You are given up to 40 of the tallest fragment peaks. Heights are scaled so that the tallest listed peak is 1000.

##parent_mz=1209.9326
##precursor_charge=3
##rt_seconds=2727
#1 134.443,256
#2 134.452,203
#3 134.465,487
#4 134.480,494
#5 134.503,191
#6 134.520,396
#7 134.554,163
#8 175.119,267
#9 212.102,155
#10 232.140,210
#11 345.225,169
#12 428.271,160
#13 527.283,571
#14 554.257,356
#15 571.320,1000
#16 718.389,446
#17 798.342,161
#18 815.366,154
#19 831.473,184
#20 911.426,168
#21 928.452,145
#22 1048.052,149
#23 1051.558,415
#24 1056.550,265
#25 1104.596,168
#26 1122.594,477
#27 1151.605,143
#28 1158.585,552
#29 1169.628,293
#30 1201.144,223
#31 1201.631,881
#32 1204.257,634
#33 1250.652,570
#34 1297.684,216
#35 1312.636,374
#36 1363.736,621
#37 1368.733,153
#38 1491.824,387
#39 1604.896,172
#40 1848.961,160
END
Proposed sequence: SFTNYIARFPDKGEANMAAVLYDRAFNYLNR, 60% or another sequence or form, 40%
Neutral mass: 3626.776 Da
Peaks accounted for: 175.119 = y1 | 527.283 = y8(2+) | 1158.585 = y20(2+) | 1204.257 = prec-NH3(3+) | 1312.636 = b11
Looks chimeric with: PNINDNFLKLQAGYLFPEIGR (2+, m/z 1210.14): 212.102 = b2 | 232.140 = y2 | 345.225 = y3 | 554.257 = b5 | 571.320 = y5 | 718.389 = y6 | 815.366 = b7 | 831.473 = y7 | 928.452 = b8 | 1051.558 = y9 | 1056.550 = b9 | 1122.594 = y10 | 1169.628 = b10 | 1250.652 = y11 | 1297.684 = b11 | 1363.736 = y12 | 1368.733 = b12 | 1491.824 = y13 | 1848.961 = b16

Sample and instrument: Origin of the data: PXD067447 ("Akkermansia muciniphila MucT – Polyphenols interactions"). The analysed material came from Akkermansia muciniphila ATCC BAA-835. The sample: strain: MucT (ATCC BAA-835); material: cells; medium: basal medium; treatment: vehicle control; time: 21 h. Enzymatic digestion was performed using trypsin. MS2 spectra: HCD, acquired on Orbitrap Exploris 480.